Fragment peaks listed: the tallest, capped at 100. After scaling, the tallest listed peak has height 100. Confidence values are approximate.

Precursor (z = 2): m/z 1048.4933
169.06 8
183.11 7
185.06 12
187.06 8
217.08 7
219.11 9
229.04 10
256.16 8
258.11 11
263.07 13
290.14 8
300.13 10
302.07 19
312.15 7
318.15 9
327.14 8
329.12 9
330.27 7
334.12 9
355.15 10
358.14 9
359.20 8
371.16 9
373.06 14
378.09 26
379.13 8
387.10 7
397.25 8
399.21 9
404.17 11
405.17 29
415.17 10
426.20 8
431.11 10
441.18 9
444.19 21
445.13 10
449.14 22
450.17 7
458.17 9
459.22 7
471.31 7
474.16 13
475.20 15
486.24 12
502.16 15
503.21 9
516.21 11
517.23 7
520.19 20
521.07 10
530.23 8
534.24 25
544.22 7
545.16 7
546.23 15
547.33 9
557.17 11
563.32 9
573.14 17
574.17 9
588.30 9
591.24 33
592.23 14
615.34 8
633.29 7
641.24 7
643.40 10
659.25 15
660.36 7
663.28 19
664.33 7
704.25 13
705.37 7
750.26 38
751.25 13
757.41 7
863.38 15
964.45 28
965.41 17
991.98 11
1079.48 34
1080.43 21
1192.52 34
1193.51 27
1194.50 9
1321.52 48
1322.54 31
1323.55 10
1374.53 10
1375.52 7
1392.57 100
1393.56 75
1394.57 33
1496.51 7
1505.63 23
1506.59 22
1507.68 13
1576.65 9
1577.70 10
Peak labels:
318.15	y2
534.24	y4
663.28	y5
750.26	y6
863.38	y7
964.45	y8
1079.48	y9
1192.52	y10
1321.52	y11
1392.57	y12
1505.63	y13
1576.65	y14
290.14	b3
520.19	b5
591.24	b6
704.25	b7
300.13	y2-H2O
516.21	y4-H2O
387.10	b4-H2O
502.16	b5-H2O
573.14	b6-H2O
757.41	b8-H2O
405.17	b4 or y3
592.23	b6 iso1
664.33	y5 iso1
705.37	b7 iso1
751.25	y6 iso1
965.41	y8 iso1
1080.43	y9 iso1
1193.51	y10 iso1
1322.54	y11 iso1
1393.56	y12 iso1
1506.59	y13 iso1
1577.70	y14 iso1
Possible peptides:
- AAFDDAIAELDTLSEESYK(+8.01)	almost certain, 99%
Modifications: a heavy SILAC label on K19
Elemental formula: C85[13C]6H138N18[15N]2O36
Calculated monoisotopic mass: 2094.9725 Da
Precursor error: -0.2 ppm
Bonds covered: 13 of 18
Source protein: 14-3-3 protein epsilon (YWHAE, P62258)
Location: 197-215
Organism: Homo sapiens
Precursor neutral mass: 2094.972 Da

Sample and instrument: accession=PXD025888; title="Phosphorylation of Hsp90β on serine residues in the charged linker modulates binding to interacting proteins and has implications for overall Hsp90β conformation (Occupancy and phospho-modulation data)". Source species: Homo sapiens. Mass spectrometer used: Orbitrap Fusion. Fragments were measured at unit resolution, so match them within 0.5 m/z.